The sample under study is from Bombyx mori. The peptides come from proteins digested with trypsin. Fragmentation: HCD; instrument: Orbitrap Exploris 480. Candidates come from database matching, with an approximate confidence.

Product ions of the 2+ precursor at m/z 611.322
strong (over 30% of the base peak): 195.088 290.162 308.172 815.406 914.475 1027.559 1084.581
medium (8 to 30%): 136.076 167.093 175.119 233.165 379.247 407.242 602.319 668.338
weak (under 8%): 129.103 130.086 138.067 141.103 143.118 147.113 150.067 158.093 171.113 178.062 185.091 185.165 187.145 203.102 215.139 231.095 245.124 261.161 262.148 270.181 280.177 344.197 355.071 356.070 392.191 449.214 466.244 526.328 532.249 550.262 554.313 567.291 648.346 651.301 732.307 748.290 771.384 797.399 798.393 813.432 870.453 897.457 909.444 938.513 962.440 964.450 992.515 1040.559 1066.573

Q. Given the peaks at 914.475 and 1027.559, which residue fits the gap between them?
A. Gap: 113.084 | Match: leucine or isoleucine (L/I) | Residue mass: 113.084

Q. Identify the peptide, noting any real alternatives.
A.
#1 HGLVFTTGFSR - 0.99

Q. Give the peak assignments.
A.
y1	175.119
y2	262.148
y4	466.244
y5	567.291
y6	668.338
y7	815.406
y8	914.475
y9	1027.559
y10	1084.581
b2	195.088
b3	308.172
b4	407.242
b5	554.313
b8	813.432
y1-NH3	158.093
y2-NH3	245.124
y3-NH3	392.191
y4-NH3	449.214
y5-NH3	550.262
y7-H2O	797.399
y8-NH3	897.457
y10-H2O	1066.573
b3-H2O	290.162
a2	167.093
a3	280.177
a4	379.247
precursor-H2O^2+	602.319
internal-GL-CO	143.118
internal-GL	171.113
internal-TT-H2O	185.091
internal-TT	203.102
internal-GLV	270.181

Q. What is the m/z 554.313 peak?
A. The ion observed at m/z 554.313 is b5. It represents the first 5 residues (HGLVF), charge 1+.

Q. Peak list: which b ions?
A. b2, b3, b4, b5 and b8.

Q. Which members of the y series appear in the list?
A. y1, y2, y4, y5, y6, y7, y8, y9 and y10.